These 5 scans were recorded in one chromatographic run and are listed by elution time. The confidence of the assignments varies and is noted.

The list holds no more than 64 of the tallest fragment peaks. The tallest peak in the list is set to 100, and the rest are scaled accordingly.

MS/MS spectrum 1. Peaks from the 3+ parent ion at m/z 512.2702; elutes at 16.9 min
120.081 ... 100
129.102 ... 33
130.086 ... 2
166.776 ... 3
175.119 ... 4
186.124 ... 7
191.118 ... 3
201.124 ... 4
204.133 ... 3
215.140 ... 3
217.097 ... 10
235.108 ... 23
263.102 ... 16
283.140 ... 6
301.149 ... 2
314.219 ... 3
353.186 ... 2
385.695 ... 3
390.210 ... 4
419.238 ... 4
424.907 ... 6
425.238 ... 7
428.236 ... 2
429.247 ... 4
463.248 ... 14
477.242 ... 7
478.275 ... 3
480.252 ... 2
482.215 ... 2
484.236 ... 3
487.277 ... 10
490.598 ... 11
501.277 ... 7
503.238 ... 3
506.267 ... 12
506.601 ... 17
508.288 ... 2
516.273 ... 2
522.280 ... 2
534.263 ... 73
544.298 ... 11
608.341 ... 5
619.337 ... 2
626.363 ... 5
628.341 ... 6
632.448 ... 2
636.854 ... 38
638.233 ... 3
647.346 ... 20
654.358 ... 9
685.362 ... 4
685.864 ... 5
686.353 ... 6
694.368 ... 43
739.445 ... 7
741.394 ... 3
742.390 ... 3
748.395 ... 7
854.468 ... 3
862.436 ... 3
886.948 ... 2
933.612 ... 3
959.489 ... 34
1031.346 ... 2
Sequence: FDGKKPNTLGSNTR, 99%
Formula: C65H107N21O22
Precursor mass error: -0.8 ppm
Bond coverage: 12 of 13
Fragment matches:
* 120.081 = immonium F
* 175.119 = y1
* 186.124 = internal GK
* 215.140 = internal TL
* 235.108 = a2
* 263.102 = b2
* 301.149 = internal DGK
* 314.219 = internal GKK
* 385.695 = b7-NH3(2+)
* 390.210 = y3
* 424.907 = y12(3+)
* 425.238 = y12(3+) iso1
* 429.247 = internal DGKK
* 463.248 = y13(3+)
* 477.242 = y4
* 480.252 = y9(2+)
* 501.277 = b9(2+)
* 506.267 = precursor-H2O(3+)
* 506.601 = precursor-H2O(3+) iso1
* 534.263 = y5
* 544.298 = y10(2+)
* 608.341 = y11(2+)
* 628.341 = y12-NH3(2+)
* 636.854 = y12(2+)
* 647.346 = y6
* 685.362 = y13-H2O(2+)
* 685.864 = y13-H2O(2+) iso1
* 694.368 = y13(2+)
* 748.395 = y7
* 862.436 = y8
* 959.489 = y9

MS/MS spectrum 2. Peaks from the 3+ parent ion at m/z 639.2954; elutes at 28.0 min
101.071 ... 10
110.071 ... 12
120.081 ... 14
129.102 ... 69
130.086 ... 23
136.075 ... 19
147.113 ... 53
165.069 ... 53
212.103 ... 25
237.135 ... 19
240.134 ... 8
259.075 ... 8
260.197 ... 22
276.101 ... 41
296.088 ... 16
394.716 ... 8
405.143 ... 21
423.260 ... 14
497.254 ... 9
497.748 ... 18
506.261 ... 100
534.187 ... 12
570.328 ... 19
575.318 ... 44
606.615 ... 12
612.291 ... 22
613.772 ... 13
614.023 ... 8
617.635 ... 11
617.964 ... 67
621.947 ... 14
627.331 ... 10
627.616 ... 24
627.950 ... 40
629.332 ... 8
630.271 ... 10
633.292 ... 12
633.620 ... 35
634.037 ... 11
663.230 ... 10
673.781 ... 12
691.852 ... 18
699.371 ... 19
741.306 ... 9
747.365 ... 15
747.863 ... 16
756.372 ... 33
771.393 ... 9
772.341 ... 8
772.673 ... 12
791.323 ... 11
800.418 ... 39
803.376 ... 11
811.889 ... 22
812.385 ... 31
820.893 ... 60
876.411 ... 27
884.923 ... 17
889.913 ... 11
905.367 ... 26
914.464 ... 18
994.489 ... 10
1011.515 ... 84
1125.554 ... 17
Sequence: M(ox)QEEEKNPNTEFYLK, 99%
Formula: C83H126N20O30S
Precursor mass error: -1.3 ppm
Bond coverage: 14 of 14
Fragment matches:
* 101.071 = immonium Q
* 120.081 = immonium F
* 129.102 = y1-H2O
* 130.086 = y1-NH3
* 136.075 = immonium Y
* 147.113 = y1
* 212.103 = b2-CH4SO
* 259.075 = b2-NH3
* 260.197 = y2
* 276.101 = b2
* 405.143 = b3
* 423.260 = y3
* 497.254 = y8-H2O(2+)
* 497.748 = y8-NH3(2+)
* 506.261 = y8(2+)
* 534.187 = b4
* 570.328 = y4
* 617.964 = precursor-CH4SO(3+)
* 627.331 = y10(2+)
* 633.292 = precursor-H2O(3+)
* 633.620 = precursor-NH3(3+)
* 663.230 = b5
* 673.781 = b11(2+)
* 691.852 = y11(2+)
* 699.371 = y5
* 747.365 = y12-H2O(2+)
* 747.863 = y12-NH3(2+)
* 756.372 = y12(2+)
* 791.323 = b6
* 800.418 = y6
* 811.889 = y13-H2O(2+)
* 812.385 = y13-NH3(2+)
* 820.893 = y13(2+)
* 876.411 = y14-NH3(2+)
* 884.923 = y14(2+)
* 905.367 = b7
* 914.464 = y7
* 994.489 = y8-NH3
* 1011.515 = y8
* 1125.554 = y9

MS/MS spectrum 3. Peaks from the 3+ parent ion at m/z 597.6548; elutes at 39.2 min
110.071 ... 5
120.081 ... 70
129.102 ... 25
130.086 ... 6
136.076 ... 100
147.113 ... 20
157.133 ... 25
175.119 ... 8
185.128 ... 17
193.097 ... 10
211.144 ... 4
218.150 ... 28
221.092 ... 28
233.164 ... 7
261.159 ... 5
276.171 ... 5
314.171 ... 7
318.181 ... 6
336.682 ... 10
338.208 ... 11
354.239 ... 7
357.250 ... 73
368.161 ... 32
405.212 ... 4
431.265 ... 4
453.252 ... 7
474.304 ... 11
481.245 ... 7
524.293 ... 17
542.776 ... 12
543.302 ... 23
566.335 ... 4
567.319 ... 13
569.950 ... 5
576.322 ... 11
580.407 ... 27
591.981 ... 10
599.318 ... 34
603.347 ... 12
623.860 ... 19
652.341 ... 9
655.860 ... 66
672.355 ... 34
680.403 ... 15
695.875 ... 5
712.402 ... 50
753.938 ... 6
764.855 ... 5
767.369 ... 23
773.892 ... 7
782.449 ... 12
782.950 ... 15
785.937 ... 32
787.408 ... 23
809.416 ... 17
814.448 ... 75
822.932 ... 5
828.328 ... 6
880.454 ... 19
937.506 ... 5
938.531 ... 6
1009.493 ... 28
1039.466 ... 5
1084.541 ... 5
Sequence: YGFLLLM(ox)KHPEVEAK, 99%
Formula: C84H131N19O22S
Precursor mass error: -0.6 ppm
Bond coverage: 11 of 14
Fragment matches:
* 110.071 = immonium H
* 120.081 = immonium F
* 129.102 = y1-H2O
* 130.086 = y1-NH3
* 136.076 = immonium Y
* 147.113 = y1
* 193.097 = a2
* 218.150 = y2
* 221.092 = b2
* 233.164 = internal FL-CO
* 261.159 = internal FL
* 318.181 = internal GFL
* 336.682 = y6(2+)
* 368.161 = b3
* 405.212 = y7(2+)
* 431.265 = internal GFLL
* 453.252 = a4
* 481.245 = b4
* 524.293 = y13(3+)
* 542.776 = y9(2+)
* 543.302 = y14(3+)
* 567.319 = y10-CH4SO(2+)
* 576.322 = b5-H2O
* 591.981 = precursor-NH3(3+)
* 599.318 = y10(2+)
* 623.860 = y11-CH4SO(2+)
* 655.860 = y11(2+)
* 672.355 = y6
* 680.403 = y12-CH4SO(2+)
* 712.402 = y12(2+)
* 753.938 = y13-CH4SO(2+)
* 782.449 = y14-CH4SO(2+)
* 782.950 = y14-CH4SO(2+) iso1
* 785.937 = y13(2+)
* 787.408 = b13(2+)
* 809.416 = y7
* 814.448 = y14(2+)
* 822.932 = b14(2+)
* 937.506 = y8
* 1084.541 = y9

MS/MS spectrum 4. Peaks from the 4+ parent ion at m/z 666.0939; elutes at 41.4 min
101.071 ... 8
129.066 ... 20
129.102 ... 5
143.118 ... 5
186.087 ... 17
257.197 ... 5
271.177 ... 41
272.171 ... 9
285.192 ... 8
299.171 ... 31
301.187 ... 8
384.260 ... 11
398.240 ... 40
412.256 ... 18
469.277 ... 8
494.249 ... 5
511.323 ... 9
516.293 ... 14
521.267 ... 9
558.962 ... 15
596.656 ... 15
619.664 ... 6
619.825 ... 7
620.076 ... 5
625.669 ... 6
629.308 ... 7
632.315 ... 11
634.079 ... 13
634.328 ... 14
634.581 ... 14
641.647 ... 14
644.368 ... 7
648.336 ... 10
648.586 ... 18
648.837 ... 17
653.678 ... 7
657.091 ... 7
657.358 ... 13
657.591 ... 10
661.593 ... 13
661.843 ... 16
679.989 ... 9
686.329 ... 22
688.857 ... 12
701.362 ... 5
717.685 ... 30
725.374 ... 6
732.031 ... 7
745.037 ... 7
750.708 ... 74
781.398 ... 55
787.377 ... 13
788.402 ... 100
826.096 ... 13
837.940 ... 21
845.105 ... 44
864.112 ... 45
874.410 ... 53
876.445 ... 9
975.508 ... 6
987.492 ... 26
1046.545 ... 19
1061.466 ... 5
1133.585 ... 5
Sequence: AGGLLVIDHRNYDHILSTGC(cam)APPGK, 99%
Formula: C116H185N35O35S
Precursor mass error: -1.1 ppm
Bond coverage: 17 of 24
Fragment matches:
* 101.071 = a2
* 129.066 = b2
* 129.102 = y1-H2O
* 186.087 = b3
* 271.177 = a4
* 299.171 = b4
* 301.187 = y3
* 384.260 = a5
* 398.240 = y4
* 412.256 = b5
* 469.277 = y5
* 494.249 = y10(2+)
* 511.323 = b6
* 521.267 = b14(3+)
* 558.962 = b15(3+)
* 596.656 = b16(3+)
* 619.825 = y22(4+)
* 620.076 = y22(4+) iso1
* 625.669 = b17(3+)
* 629.308 = y6
* 634.079 = y23(4+)
* 634.328 = y23(4+) iso1
* 634.581 = y23(4+) iso2
* 641.647 = y17(3+)
* 648.336 = y24(4+)
* 648.586 = y24(4+) iso1
* 648.837 = y24(4+) iso2
* 661.593 = precursor-H2O(4+)
* 661.843 = precursor-NH3(4+)
* 679.989 = y18(3+)
* 686.329 = y7
* 717.685 = y19(3+)
* 750.708 = y20(3+)
* 781.398 = b14(2+)
* 787.377 = y8
* 788.402 = y21(3+)
* 826.096 = y22(3+)
* 837.940 = b15(2+)
* 845.105 = y23(3+)
* 864.112 = y24(3+)
* 874.410 = y9
* 987.492 = y10

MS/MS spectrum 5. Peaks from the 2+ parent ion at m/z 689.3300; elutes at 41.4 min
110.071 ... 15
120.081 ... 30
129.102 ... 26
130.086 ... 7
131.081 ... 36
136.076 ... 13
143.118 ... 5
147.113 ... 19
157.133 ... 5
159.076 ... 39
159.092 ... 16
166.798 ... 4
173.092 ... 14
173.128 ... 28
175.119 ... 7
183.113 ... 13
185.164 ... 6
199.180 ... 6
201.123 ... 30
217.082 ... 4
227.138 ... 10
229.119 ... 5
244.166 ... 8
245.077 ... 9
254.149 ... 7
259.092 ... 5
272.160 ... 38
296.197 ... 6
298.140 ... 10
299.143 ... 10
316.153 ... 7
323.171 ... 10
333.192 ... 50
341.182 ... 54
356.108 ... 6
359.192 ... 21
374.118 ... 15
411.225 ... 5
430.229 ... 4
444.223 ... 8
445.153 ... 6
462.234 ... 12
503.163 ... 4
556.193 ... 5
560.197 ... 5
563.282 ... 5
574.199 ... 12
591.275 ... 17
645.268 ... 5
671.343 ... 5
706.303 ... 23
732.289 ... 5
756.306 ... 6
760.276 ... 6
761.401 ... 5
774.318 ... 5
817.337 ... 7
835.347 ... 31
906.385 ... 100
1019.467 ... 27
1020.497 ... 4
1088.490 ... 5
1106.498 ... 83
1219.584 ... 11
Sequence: SAISIAEDEEWK, 65% or SAISLAEDEEWK, 35%
Leucine and isoleucine cannot be told apart here.
Fragment matches, assuming the first:
* 129.102 = y1-H2O
* 130.086 = y1-NH3
* 131.081 = a2
* 147.113 = y1
* 159.076 = b2
* 159.092 = immonium W
* 173.128 = internal IS-CO
* 183.113 = internal IS-H2O
* 201.123 = internal IS
* 217.082 = internal ED-CO
* 244.166 = a3
* 245.077 = internal ED
* 254.149 = b3-H2O
* 259.092 = internal EE
* 272.160 = b3
* 333.192 = y2
* 341.182 = b4-H2O
* 356.108 = internal EDE-H2O
* 359.192 = b4
* 374.118 = internal EDE
* 444.223 = y3-H2O
* 445.153 = internal AEDE
* 462.234 = y3
* 503.163 = internal EDEE
* 560.197 = internal DEEW
* 591.275 = y4
* 706.303 = y5
* 817.337 = y6-H2O
* 835.347 = y6
* 906.385 = y7
* 1019.467 = y8
* 1088.490 = y9-H2O
* 1106.498 = y9
* 1219.584 = y10

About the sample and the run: The sample analysed here came from Homo sapiens. Experimental condition: clinical group: histologically normal; time: adult; material: liver; extract: SDS-PAGE gel protein fractionation; method: gel fractionation, LTQ Orbitrap Velos; fraction: 15. Peptides were generated by digestion with trypsin. Fragmentation: HCD.